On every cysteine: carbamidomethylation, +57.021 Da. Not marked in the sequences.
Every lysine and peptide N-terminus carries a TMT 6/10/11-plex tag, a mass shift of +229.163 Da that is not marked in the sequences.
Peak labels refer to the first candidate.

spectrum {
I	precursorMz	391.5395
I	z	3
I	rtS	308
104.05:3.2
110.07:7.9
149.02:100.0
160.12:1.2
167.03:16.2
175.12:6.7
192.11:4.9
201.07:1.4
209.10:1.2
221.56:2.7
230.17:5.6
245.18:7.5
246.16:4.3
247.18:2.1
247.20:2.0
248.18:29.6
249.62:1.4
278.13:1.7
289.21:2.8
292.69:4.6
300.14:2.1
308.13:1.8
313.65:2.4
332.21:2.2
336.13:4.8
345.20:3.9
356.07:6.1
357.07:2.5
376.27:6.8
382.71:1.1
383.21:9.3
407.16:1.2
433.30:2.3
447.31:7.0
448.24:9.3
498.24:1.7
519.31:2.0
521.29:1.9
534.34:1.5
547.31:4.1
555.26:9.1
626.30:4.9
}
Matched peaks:
  104.05 imm(M)
  110.07 imm(H)
  175.12 y1
  192.11 y3(2+)
  230.17 cleaved tag
  246.16 y2
  249.62 y4(2+)
  278.13 y5(2+)
  313.65 y6(2+)
  383.21 y3
  448.24 b2
  498.24 y4
  519.31 a3
  547.31 b3
  555.26 y5
  626.30 y6
First choice: MSVAGDHAR
How sure: 0.99
Precursor mass error: -0.3 ppm
Explained intensity: 27%
Bonds covered: 7 of 8
Precursor neutral mass: 1171.597 Da
Residues the ladder does not order: M1-S2

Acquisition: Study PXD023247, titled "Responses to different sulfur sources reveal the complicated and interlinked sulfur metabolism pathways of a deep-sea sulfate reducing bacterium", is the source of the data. Sample: Oceanidesulfovibrio marinus. Experimental condition: run type: fraction series; strain: CS1; material: cells. Digested with trypsin. The spectra come from Q Exactive Plus, and fragmentation was by HCD.